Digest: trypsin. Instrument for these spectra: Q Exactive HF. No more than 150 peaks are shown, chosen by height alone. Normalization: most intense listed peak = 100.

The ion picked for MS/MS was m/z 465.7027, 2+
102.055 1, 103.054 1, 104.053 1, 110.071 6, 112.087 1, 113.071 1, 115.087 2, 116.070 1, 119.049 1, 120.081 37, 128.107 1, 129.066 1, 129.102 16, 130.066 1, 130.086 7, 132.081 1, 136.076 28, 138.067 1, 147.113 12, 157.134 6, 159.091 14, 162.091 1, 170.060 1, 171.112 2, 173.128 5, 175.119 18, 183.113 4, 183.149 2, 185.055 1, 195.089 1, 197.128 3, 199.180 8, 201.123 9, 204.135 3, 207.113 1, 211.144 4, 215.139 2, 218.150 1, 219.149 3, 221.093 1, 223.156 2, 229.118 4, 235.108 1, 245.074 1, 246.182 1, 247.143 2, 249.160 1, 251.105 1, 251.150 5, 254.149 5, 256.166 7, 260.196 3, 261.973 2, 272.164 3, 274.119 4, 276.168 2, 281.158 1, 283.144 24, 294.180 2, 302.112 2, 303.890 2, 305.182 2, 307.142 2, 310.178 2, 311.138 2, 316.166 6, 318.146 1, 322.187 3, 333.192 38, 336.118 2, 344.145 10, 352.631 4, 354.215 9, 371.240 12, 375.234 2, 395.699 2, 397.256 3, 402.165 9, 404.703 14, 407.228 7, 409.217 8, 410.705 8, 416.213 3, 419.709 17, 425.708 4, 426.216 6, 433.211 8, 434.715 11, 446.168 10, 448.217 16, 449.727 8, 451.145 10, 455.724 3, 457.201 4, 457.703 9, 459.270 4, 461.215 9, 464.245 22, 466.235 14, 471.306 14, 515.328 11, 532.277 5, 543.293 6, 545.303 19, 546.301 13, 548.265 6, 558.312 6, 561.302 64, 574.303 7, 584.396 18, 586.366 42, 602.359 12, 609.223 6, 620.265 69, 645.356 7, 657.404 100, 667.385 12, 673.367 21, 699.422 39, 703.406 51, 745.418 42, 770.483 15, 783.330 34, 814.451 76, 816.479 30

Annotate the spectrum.
147.113 = y1 +K, 333.192 = y2 +W, 448.217 = y3 +D, 620.265 = y5 +GD, 783.330 = y6 +Y, 311.138 = b2 +FY, 129.102 = y1-H2O, 130.086 = y1-NH3, 316.166 = y2-NH3, 283.144 = a2, 336.118 = YGD internal, 451.145 = YGDD internal, 120.081 = imm. F, 136.076 = imm. Y, 159.091 = imm. W

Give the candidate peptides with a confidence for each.
1. FYGDDWK | 0.95